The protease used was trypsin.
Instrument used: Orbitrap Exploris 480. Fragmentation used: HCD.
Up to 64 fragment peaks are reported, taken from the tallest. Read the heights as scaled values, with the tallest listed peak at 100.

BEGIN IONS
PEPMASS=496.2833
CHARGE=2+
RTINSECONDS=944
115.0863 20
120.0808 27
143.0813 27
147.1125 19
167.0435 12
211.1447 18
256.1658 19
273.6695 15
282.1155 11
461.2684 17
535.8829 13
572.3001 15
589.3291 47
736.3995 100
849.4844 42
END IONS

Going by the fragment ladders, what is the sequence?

Neutral precursor mass: 990.552 Da, from m/z 496.2833 at charge 2+.

y series read C-terminus first; origin at water plus a proton (19.018):
y1 147.1125: +128.0947 = K
y(n) 461.2684: +314.1559 = possibly K + W, or Q + W
y(n) 589.3291: +128.0607 = Q
y(n) 736.3995: +147.0704 = F
y(n) 849.4844: +113.0849 = L/I
Remainder from the last y ion to MH+: 142.07 = maybe A + A

b ions, from the N-terminus, starting at a proton (1.007):
b2 143.0813: +142.0740 = maybe A + A
b3 256.1658: +113.0845 = L/I

Sequence with mass gaps: (142.0740 Da)LFQ(314.1559 Da)K. Mass does not tell L from I, so L stands for either.

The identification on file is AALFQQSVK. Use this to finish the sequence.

- AA: calculated 142.074, observed 142.0740
- QSV: calculated 314.159, observed 314.1559
Whole peptide: calculated 990.550 Da, measured 990.552.

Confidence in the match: 99%
Interpreted peaks: y1 147.1125 | y4 461.2684 | y5 589.3291 | y6 736.3995 | y7 849.4844 | b2 143.0813 | b3 256.1658 | y5-NH3 572.3001 | a2 115.0863 | imm F 120.0808